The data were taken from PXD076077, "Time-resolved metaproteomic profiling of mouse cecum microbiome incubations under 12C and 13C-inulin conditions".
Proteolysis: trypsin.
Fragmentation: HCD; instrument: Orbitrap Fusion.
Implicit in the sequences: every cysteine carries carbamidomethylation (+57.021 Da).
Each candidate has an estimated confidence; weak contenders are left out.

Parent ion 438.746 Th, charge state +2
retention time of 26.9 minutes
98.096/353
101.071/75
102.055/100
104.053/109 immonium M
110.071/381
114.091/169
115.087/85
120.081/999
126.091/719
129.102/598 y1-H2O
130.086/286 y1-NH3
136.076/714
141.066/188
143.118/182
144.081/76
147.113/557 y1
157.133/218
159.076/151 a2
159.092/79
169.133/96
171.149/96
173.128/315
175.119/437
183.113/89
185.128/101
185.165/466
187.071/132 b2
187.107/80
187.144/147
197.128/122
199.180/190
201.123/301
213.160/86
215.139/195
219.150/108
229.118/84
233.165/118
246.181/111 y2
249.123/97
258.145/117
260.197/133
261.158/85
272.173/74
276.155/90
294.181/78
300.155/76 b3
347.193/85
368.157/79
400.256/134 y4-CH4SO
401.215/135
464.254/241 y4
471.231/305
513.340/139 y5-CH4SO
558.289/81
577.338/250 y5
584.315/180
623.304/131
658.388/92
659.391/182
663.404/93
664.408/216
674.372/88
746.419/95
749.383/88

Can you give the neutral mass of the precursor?
The neutral mass is 875.477 Da, from (m/z − 1.00728) × 2.

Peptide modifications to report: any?
Yes, it has oxidation on M6.

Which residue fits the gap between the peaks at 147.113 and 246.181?
The distance between the peaks is 99.068, which fits the residue mass of valine (V), 99.068.

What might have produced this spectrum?
ADILAM(ox)VK
Chance of being right: 0.98
Next best: none

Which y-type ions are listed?
y1, y2, y4 and y5.

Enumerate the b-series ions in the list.
b2 and b3.

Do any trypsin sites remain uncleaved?
No missed cleavages.

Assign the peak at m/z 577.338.
m/z 577.338 represents y5, namely the last 5 residues (LAMVK), charge 1+.